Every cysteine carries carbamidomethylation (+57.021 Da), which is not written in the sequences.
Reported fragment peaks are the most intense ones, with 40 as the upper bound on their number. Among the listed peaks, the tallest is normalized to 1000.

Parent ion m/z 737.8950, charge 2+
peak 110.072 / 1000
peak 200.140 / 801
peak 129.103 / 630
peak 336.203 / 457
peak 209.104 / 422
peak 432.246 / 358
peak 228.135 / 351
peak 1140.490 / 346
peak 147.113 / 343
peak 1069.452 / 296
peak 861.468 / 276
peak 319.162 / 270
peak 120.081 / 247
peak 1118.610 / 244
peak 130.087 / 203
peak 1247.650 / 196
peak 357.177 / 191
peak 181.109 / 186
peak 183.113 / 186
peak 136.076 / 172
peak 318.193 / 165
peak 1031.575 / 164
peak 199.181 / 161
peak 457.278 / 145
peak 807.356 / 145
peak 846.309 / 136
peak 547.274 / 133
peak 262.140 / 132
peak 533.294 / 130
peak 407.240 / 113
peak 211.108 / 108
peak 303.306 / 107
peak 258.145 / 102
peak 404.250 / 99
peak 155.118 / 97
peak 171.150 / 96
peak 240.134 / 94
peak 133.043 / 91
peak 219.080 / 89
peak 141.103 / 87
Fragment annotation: 147.113 y1 +K, 404.250 y3 +KE, 533.294 y4 +E, 861.468 y7 +SQI, 1031.575 y9 +AV, 1118.610 y10 +S, 1247.650 y11 +E, 228.135 b2 +NL, 357.177 b3 +E, 129.103 y1-H2O, 130.087 y1-NH3, 258.145 y2-H2O, 211.108 b2-NH3, 200.140 a2
Putative peptide: NLESAVSQIEKEK (secure)
Modifications: none | Monoisotopic mass: 1473.7675 Da | Precursor error: +5.4 ppm | Share of listed intensity explained: 40% | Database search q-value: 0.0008 | Protein's organism: Mus musculus

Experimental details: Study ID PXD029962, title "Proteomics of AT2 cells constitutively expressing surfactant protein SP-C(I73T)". Species sampled: Mus musculus. Proteomic comparison of isolated lung alveolar type 2 cells from postnatal day 21 mice. Mice carry the surfactant protein C I73T knock-in mutation, with or without AT2-specific Emc3 deletion, and are compared with controls. The aim is to see how Emc3 loss changes the proteome altered by the mutation. The sample: strain: C57BL/6J; material: isolated lung alveolar type 2 cells; genotype: Sftpc I73T knock-in with Emc3 deletion in AT2 cells (I73T/CreERT;Emc3 flox/flox). Digestion enzyme: trypsin. Spectra from Q Exactive HF, fragmentation method HCD.